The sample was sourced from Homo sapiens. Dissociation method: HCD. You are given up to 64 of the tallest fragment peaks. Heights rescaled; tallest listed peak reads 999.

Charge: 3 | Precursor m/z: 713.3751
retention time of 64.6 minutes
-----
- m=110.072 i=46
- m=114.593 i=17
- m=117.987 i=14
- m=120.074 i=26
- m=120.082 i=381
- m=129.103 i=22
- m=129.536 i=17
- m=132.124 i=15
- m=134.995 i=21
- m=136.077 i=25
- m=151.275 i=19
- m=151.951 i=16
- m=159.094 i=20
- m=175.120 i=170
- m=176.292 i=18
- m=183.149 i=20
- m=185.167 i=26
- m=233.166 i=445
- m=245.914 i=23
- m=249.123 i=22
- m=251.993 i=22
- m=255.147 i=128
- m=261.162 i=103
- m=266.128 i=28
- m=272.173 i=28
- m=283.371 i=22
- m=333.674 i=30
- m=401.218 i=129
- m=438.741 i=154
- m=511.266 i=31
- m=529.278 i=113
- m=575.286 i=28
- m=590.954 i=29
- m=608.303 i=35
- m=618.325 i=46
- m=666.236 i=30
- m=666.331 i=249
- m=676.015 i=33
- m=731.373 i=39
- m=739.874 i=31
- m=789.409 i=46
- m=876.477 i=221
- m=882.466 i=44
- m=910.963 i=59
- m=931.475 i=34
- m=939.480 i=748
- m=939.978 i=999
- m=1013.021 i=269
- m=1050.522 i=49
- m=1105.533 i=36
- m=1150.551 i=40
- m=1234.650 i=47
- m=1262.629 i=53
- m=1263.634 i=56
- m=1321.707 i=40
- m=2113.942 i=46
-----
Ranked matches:
1. LFGGWTRPSPYPLHQPER | 99%
Mods: none
Formula: C100H144N28O25
Calculated monoisotopic mass: 2137.0857 Da
Bond coverage: 10 of 17
Protein match: F-box only protein 42 (FBXO42, Q6P3S6)
Protein's organism: Homo sapiens
Order not shown by the fragments: T6-Y11, P12-L13, P16-E17
Matched peaks:
-----
- m=110.072 i=46 (imm. H)
- m=114.593 i=17 (n/a)
- m=117.987 i=14 (n/a)
- m=120.074 i=26 (n/a)
- m=120.082 i=381 (imm. F)
- m=129.103 i=22 (n/a)
- m=129.536 i=17 (n/a)
- m=132.124 i=15 (n/a)
- m=134.995 i=21 (n/a)
- m=136.077 i=25 (imm. Y)
- m=151.275 i=19 (n/a)
- m=151.951 i=16 (n/a)
- m=159.094 i=20 (imm. W)
- m=175.120 i=170 (y1)
- m=176.292 i=18 (n/a)
- m=183.149 i=20 (n/a)
- m=185.167 i=26 (n/a)
- m=233.166 i=445 (a2)
- m=245.914 i=23 (n/a)
- m=249.123 i=22 (n/a)
- m=251.993 i=22 (n/a)
- m=255.147 i=128 (n/a)
- m=261.162 i=103 (b2)
- m=266.128 i=28 (int(HQ))
- m=272.173 i=28 (n/a)
- m=283.371 i=22 (n/a)
- m=333.674 i=30 (y5++)
- m=401.218 i=129 (y3)
- m=438.741 i=154 (y7++)
- m=511.266 i=31 (y4-H2O)
- m=529.278 i=113 (y4)
- m=575.286 i=28 (n/a)
- m=590.954 i=29 (n/a)
- m=608.303 i=35 (n/a)
- m=618.325 i=46 (n/a)
- m=666.236 i=30 (n/a)
- m=666.331 i=249 (y5)
- m=676.015 i=33 (n/a)
- m=731.373 i=39 (n/a)
- m=739.874 i=31 (n/a)
- m=789.409 i=46 (y13++)
- m=876.477 i=221 (y7)
- m=882.466 i=44 (y14++)
- m=910.963 i=59 (y15++)
- m=931.475 i=34 (n/a)
- m=939.480 i=748 (y16++)
- m=939.978 i=999 (y16++ isotope)
- m=1013.021 i=269 (y17++)
- m=1050.522 i=49 (n/a)
- m=1105.533 i=36 (n/a)
- m=1150.551 i=40 (n/a)
- m=1234.650 i=47 (a11)
- m=1262.629 i=53 (b11)
- m=1263.634 i=56 (b11 isotope)
- m=1321.707 i=40 (n/a)
- m=2113.942 i=46 (n/a)
-----